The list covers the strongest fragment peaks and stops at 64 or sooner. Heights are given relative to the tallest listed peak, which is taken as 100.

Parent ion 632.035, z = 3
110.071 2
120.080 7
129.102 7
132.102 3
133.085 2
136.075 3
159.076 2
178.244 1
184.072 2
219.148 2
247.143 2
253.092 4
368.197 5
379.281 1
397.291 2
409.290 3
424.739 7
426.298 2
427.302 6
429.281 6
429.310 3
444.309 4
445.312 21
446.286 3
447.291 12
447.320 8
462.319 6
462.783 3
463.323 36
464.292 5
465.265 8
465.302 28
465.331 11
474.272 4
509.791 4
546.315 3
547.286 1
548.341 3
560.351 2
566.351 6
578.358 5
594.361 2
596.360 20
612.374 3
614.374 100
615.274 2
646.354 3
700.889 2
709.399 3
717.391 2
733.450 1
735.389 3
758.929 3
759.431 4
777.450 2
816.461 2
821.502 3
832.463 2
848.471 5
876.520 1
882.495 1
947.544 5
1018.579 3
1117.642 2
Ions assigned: 465.265 = b(9)-H2O++ | 424.739 = b(8)++ | 120.080 = Imm-F | 848.471 = b(8) | 947.544 = b(9) | 368.197 = b(7)++ | 474.272 = b(9)++ | 253.092 = b(2) | 759.431 = y(7)-H2O | 509.791 = b(10)++ | 132.102 = y(1) | 709.399 = b(14)++ | 1018.579 = b(10) | 735.389 = b(7) | 821.502 = y(16)++ | 758.929 = b(15)++ | 1117.642 = b(11) | 832.463 = b(16)++ | 110.071 = Imm-H | 777.450 = y(7) | 700.889 = b(14)-NH3++ | 876.520 = y(8)
Leading candidate: DHGARVVLVAVDKGVFVL
Match confidence: 99%
Alternatives: none found
Modifications: none
Molecular formula: C87H144N24O23
Intensity explained: 20%
Bonds covered: 10 of 17
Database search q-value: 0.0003
Protein's organism: Homo sapiens
Precursor neutral mass: 1893.083 Da
Stretches of unproven order: D1-H2, G3-V7, D12-G14

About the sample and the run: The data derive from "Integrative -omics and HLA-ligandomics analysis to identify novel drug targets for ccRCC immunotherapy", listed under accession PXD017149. Sample origin: Homo sapiens. Conditions of this sample: material: tumor tissue; clinical group: clear cell renal cell carcinoma; extract: HLA class II peptides (Tü39 and L243 immunoprecipitation). Keep in mind that nobody digested this sample with a protease before measuring it. Note that the data were acquired on LTQ Orbitrap with HCD fragmentation.